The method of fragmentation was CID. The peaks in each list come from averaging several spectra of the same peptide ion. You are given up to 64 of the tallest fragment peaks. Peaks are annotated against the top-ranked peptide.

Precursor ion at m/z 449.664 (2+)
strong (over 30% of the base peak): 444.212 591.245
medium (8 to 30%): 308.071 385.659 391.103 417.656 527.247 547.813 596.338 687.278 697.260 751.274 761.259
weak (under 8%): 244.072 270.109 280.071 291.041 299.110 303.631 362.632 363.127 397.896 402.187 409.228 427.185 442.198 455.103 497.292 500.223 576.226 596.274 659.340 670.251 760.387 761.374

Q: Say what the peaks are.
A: 444.21 y4; 591.25 y5; 751.27 y6; 308.07 b2; 455.10 b3; 427.19 y4-NH3; 527.25 y5-CH4SO; 687.28 y6-CH4SO; 244.07 b2-CH4SO; 391.10 b3-CH4SO; 280.07 a2; 417.66 p-CH4SO^2; 270.11 internal-PGD

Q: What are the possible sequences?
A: M[Oxidation]C[Carbamidomethyl]M[Oxidation]PGDR
Confidence: secure, 98%

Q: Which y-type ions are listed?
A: y4, y5 and y6.

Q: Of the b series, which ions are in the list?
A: b2 and b3.